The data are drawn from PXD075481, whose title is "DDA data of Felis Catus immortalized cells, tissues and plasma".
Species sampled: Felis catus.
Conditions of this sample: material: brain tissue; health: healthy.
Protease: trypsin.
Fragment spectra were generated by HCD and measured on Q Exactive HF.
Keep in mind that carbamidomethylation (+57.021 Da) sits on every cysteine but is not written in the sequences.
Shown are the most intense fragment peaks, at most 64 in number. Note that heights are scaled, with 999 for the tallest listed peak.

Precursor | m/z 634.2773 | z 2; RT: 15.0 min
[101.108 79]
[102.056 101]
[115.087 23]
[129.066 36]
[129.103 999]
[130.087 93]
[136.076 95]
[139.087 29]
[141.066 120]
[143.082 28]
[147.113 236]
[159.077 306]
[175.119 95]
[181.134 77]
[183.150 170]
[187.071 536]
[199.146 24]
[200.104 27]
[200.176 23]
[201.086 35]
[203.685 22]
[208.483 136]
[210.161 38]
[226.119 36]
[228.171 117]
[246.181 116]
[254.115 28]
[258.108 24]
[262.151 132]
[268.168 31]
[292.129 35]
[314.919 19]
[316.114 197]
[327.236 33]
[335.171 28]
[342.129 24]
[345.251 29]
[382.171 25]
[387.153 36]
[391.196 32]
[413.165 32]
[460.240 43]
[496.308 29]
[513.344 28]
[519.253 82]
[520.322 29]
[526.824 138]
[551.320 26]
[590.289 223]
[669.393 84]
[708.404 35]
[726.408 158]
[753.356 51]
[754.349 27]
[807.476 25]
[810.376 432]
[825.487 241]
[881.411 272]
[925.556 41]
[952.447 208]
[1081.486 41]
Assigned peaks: {"immonium E": 102.056, "int. AA-CO": 115.087, "int. AG": 129.066, "immonium Y": 136.076, "int. AA": 143.082, "a2": 159.077, "y1": 175.119, "b2": 187.071, "int. AQ": 200.104, "int. EA": 201.086, "int. QE": 258.108, "y2": 262.151, "int. AGY": 292.129, "b3": 316.114, "b4": 387.153, "y3": 391.196, "y4": 519.253, "y5": 590.289, "y6": 753.356, "y7": 810.376, "y8": 881.411, "y9": 952.447, "y10": 1081.486}
Shortlist: {"GEEAAGYAQESR": "99%"}
Modified residues: none | Precursor mass error: -6.0 ppm | Bonds covered: 10 of 11 | Protein's organism: Felis catus | Measured neutral mass: 1266.540 Da | Order not fixed by the main ion series: G1-E2